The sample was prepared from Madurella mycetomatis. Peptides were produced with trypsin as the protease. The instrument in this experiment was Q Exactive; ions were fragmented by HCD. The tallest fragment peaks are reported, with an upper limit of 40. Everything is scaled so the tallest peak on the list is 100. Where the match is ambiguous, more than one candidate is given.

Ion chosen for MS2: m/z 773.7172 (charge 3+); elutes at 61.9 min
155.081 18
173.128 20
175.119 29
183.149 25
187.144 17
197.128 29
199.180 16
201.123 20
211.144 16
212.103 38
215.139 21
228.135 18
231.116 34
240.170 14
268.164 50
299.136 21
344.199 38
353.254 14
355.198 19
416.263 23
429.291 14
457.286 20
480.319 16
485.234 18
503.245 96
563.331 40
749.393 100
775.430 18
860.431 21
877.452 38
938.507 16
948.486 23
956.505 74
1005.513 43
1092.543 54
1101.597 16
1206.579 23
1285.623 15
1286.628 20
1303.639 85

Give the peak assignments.
mz,ion
175.12,y1 +R
416.26,y4 +AGL
563.33,y5 +F
749.39,y7 +GE
877.45,y8 +Q
948.49,y9 +A
1005.51,y10 +G
1092.54,y11 +S
1206.58,y12 +N
1303.64,y13 +P
215.14,b2 +IT
860.43,y8-NH3
1285.62,y13-H2O
197.13,b2-H2O
268.16,b3-H2O
187.14,a2
173.13,int(SL-CO)
201.12,int(SL)
212.10,int(PN)
299.14,int(PNS)
1286.63,y13-H2O 13C

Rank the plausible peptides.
{"ITAMDGVSLQPNSGAQGEFAGLR": "99%"}